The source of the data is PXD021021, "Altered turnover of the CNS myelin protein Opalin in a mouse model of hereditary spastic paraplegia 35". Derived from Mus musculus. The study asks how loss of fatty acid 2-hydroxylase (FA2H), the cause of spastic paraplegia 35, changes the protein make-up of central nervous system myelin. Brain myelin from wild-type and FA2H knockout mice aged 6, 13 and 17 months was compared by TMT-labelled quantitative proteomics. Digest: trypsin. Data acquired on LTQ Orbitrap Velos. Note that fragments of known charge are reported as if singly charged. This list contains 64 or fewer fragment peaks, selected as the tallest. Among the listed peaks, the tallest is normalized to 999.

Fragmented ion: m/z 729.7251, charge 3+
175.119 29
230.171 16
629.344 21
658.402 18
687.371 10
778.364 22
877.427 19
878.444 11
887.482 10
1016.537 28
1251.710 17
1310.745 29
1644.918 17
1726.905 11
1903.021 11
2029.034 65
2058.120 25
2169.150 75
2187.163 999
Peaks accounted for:
y1 175.119
intact tag 230.171
y10^2 658.402
y8 887.482
y13 1644.918
b13 1726.905
y16 2058.120
precursor 2187.163
Putative peptide: ERQEAEEAK(+229.16)EALLQASR (prob. 90%)
Chemical formula: C88[13C]4H156N27[15N]O33; Calculated mass: 2186.1494 Da; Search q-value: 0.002; Protein match: Moesin (Msn, P26041); Protein positions: 392-408; Protein's organism: Mus musculus; Neutral mass: 2186.153 Da; Order not fixed by the main ion series: R2-E4, A5-E7, A8-K9, E10-L13, Q14-S16